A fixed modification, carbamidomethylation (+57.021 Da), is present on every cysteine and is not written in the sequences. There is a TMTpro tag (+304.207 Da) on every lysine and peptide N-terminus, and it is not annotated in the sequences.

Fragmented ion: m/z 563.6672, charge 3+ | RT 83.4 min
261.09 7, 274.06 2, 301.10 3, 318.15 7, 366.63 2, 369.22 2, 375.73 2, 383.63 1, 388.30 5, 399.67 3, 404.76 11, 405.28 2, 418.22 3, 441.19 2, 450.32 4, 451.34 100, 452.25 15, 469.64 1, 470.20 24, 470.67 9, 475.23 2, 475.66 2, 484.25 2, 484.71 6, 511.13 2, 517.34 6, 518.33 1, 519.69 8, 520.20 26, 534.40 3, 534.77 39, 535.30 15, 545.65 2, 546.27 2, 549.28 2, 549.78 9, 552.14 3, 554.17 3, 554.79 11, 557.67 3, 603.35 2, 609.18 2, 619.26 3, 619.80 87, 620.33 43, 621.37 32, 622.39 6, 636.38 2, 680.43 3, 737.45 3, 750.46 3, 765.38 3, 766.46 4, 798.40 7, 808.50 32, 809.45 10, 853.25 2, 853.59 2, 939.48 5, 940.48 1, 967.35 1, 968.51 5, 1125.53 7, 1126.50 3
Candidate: IVYGAMEGLK, 0.99
Molecular formula: C65[13C]14H131N13[15N]4O20S; Monoisotopic mass: 1687.9828 Da; Error: -1.8 ppm; Intensity explained: 66%; Backbone bonds with an ion: 9 of 9; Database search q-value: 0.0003; Source protein: Small ribosomal subunit protein uS7 (rpsG, A0A291QDM7); Residues: 42-51; Measured neutral mass: 1687.980 Da; Order not shown by the fragments: none
Fragment annotation: [(451.34, "y1"), (619.80, "b9(2+)"), (534.77, "b7(2+)"), (808.50, "b5"), (621.37, "y3"), (470.20, "b6(2+)"), (452.25, "y1 isotope"), (554.79, "b8-H2O(2+) or b8-NH3(2+)"), (404.76, "b5(2+)"), (809.45, "b5 isotope"), (1125.53, "b8"), (517.34, "b2"), (622.39, "y3 isotope"), (939.48, "b6"), (418.22, "b1"), (750.46, "y4"), (1126.50, "b8 isotope"), (680.43, "b3"), (737.45, "b4"), (441.19, "y5(2+)"), (375.73, "y4(2+)"), (636.38, "y9(2+)"), (940.48, "b6 isotope"), (518.33, "b2 isotope")]

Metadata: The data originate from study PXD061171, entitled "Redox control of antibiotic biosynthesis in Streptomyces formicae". The sample was obtained from Streptomyces formicae. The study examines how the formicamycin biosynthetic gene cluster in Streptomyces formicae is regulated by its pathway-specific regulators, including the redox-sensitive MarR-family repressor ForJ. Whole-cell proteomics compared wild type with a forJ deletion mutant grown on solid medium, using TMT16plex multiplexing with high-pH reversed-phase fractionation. Sample conditions: material: whole-cell biomass; medium: SFM agar; time: 5 days growth. Protease for the digest: trypsin. The instrument in this experiment was Orbitrap Eclipse; ions were fragmented by CID. Low-resolution MS/MS; allow 0.5 m/z on fragment masses.